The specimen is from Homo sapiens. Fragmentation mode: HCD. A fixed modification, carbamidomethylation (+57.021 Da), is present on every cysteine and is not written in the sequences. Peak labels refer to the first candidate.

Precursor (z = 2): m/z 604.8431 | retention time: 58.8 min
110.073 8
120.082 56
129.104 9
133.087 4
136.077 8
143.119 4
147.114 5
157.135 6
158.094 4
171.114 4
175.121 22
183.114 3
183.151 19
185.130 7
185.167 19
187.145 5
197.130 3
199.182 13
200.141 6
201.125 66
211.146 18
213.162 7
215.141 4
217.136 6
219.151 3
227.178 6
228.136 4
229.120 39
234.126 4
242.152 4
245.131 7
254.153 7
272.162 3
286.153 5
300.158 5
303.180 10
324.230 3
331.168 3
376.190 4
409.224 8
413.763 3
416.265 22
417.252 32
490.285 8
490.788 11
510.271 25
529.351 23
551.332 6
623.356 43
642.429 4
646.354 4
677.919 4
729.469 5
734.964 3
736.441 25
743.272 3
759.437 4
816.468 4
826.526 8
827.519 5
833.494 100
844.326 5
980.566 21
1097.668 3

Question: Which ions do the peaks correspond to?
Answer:
175.121 → y1 +R
409.224 → y3 +SF
510.271 → y4 +T
623.356 → y5 +L
736.441 → y6 +L
833.494 → y7 +P
417.252 → y7++
980.566 → y8 +F
490.788 → y8++
229.120 → b2 +DI
376.190 → b3 +F
158.094 → y1-NH3
303.180 → y5-H2O++
816.468 → y7-NH3
201.125 → a2
183.151 → internal PL-CO
187.145 → internal LT-CO
197.130 → internal LT-H2O
199.182 → internal LL-CO
211.146 → internal PL
215.141 → internal LT
217.136 → internal FP-CO
227.178 → internal LL
245.131 → internal FP
324.230 → internal PLL
120.082 → immonium F

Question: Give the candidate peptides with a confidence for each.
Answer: {"DIFPLLTSFR": "99%"}

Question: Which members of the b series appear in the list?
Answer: b2 and b3.